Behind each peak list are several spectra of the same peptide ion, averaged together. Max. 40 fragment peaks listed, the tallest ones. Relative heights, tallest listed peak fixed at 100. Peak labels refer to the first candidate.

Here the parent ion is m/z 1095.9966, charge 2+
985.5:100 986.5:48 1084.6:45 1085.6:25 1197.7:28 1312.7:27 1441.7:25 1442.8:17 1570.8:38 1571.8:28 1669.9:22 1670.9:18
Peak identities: 985.5 = y9, 986.5 = y9 isotope, 1084.6 = y10, 1570.8 = y14, 1571.8 = y14 isotope, 1197.7 = y11, 1312.7 = y12, 1441.7 = y13, 1085.6 = y10 isotope, 1669.9 = y15, 1670.9 = y15 isotope, 1442.8 = y13 isotope
Candidate peptides:
* GIMGYVEEDLVSTDFTGDSR	90%
PTMs: none
Calculated mass: 2189.9787 Da
Bonds covered: 7 of 19
Residues the ladder does not order: G1-Y5, S12-R20

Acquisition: Biological source: Zea mays. Peptides were fragmented with HCD. Fragment tolerance: 0.5 m/z.